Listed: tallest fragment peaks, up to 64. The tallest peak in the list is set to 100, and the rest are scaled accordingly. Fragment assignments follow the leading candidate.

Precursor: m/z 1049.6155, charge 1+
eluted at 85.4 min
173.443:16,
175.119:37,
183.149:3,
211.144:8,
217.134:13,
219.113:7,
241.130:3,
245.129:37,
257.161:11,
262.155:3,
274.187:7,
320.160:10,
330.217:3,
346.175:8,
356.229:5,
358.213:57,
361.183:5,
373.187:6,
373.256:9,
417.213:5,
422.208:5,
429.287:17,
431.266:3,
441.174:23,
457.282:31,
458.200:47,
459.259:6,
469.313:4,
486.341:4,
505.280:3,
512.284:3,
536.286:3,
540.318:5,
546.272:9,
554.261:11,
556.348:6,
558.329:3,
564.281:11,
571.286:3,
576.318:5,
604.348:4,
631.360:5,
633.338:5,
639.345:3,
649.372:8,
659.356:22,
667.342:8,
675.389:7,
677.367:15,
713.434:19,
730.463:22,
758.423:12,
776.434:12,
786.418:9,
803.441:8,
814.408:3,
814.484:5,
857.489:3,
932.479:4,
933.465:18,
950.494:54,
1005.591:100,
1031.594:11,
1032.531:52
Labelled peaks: 175.119 -> y1+, 219.113 -> b2+, 274.187 -> y2+, 320.160 -> b3+, 346.175 -> internal TPF, 358.213 -> internal PFL, 373.256 -> y3+, 417.213 -> b4+, 457.282 -> internal PFLV, 459.259 -> internal TPFL, 469.313 -> y4-NH3+, 486.341 -> y4+, 536.286 -> a5+, 546.272 -> b5-H2O+, 556.348 -> internal PFLVV, 564.281 -> b5+, 649.372 -> a6+, 659.356 -> b6-H2O+, 677.367 -> b6+, 713.434 -> y6-NH3+, 730.463 -> y6+, 758.423 -> b7-H2O+, 776.434 -> b7+, 814.484 -> y7-NH3+, 857.489 -> b8-H2O+
Call: FATPFLVVR
Chance of being right: 0.99
Calculated mass: 1048.6070 Da
Explained intensity: 38%
Bond coverage: 7 of 8

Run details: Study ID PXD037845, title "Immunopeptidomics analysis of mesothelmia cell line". The sample analysed here came from Homo sapiens. No protease was added before measurement. What were the spectra measured on? Orbitrap Fusion.